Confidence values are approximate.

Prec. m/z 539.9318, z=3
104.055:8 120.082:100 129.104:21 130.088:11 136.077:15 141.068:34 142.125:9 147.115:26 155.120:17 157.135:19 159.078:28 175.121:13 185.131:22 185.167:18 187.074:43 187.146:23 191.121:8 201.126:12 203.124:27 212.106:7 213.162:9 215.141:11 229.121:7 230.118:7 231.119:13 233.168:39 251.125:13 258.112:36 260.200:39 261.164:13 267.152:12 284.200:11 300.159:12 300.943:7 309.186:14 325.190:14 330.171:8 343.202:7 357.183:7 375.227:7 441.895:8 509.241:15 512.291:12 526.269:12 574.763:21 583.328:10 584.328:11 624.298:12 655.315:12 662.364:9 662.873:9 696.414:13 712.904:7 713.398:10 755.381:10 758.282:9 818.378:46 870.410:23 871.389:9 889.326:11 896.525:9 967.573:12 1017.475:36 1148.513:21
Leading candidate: ADALVMFDENHDIK (99%)
Modified residues: none
Elemental formula: C70H108N18O24S
Intensity explained: 57%
Backbone bonds with an ion: 11 of 13
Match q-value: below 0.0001
Neutral mass: 1616.774 Da
Assigned peaks:
| m/z | ion |
|---|---|
| 147.115 | y(1) |
| 260.200 | y(2) |
| 375.227 | y(3) |
| 512.291 | y(4) |
| 755.381 | y(6) |
| 870.410 | y(7) |
| 1017.475 | y(8) |
| 509.241 | y(8)++ |
| 1148.513 | y(9) |
| 574.763 | y(9)++ |
| 624.298 | y(10)++ |
| 187.074 | b(2) |
| 258.112 | b(3) |
| 129.104 | y(1)-H2O |
| 130.088 | y(1)-NH3 |
| 159.078 | a(2) |
| 230.118 | a(3) |
| 157.135 | int. AL-CO |
| 185.131 | int. AL |
| 185.167 | int. LV-CO |
| 201.126 | int. DI-CO |
| 203.124 | int. VM-CO |
| 213.162 | int. LV |
| 229.121 | int. DI |
| 231.119 | int. VM |
| 284.200 | int. ALV |
| 300.159 | int. DAL |
| 104.055 | imm(M) |
| 120.082 | imm(F) |

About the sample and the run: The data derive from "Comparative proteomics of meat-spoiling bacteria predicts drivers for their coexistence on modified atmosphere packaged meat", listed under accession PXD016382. Recorded for this sample: material: bacterial cells; medium: meat simulation medium; time: exponential growth phase. The proteins underwent trypsin digestion. Spectra were acquired by HCD fragmentation; the instrument was Q Exactive HF-X.